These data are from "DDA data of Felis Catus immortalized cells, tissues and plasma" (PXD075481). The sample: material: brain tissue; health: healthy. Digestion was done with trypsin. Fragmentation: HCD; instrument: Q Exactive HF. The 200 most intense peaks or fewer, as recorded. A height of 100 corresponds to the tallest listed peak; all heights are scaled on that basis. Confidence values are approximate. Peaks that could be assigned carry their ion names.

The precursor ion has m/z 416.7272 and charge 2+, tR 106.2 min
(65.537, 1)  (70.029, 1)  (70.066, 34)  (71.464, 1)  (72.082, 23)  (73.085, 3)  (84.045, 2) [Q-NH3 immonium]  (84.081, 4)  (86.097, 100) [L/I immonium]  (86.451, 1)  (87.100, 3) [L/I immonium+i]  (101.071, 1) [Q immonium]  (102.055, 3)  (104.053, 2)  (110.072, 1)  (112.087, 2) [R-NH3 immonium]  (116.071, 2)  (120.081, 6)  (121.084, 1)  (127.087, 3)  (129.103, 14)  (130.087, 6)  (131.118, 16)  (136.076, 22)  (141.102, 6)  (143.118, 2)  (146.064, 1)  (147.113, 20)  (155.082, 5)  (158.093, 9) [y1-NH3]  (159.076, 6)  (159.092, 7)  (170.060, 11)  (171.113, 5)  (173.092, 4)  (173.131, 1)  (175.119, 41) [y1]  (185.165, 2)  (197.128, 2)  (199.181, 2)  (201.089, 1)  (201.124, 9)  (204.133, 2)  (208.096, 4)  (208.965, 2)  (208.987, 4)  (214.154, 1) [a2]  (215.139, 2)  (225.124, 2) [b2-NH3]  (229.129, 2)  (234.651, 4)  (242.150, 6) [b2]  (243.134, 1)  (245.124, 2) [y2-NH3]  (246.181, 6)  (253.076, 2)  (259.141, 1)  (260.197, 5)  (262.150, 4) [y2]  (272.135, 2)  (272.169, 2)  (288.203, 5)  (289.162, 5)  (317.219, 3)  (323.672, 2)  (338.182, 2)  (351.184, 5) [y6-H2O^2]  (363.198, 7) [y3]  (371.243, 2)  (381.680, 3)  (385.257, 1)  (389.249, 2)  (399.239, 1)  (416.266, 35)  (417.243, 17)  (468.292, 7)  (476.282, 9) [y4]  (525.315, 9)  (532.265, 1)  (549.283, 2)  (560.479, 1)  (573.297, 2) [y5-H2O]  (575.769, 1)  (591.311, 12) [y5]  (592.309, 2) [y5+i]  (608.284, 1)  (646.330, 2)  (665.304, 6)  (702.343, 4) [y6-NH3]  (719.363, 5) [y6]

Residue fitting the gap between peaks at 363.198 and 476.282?
Gap: 113.084 | Match: leucine or isoleucine (L/I) | Residue mass: 113.084

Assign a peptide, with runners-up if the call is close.
* LQDLTSR [0.98]

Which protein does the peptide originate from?
Hypoxia up-regulated protein 1 (HYOU1, A0ABI7ZPE1), residues 723 to 729.

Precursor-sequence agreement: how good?
Error in ppm: -6.2 (calculated m/z 416.7298).

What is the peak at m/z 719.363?
m/z 719.363 is assigned as y6, that is, the last 6 residues (QDLTSR), charge 1+.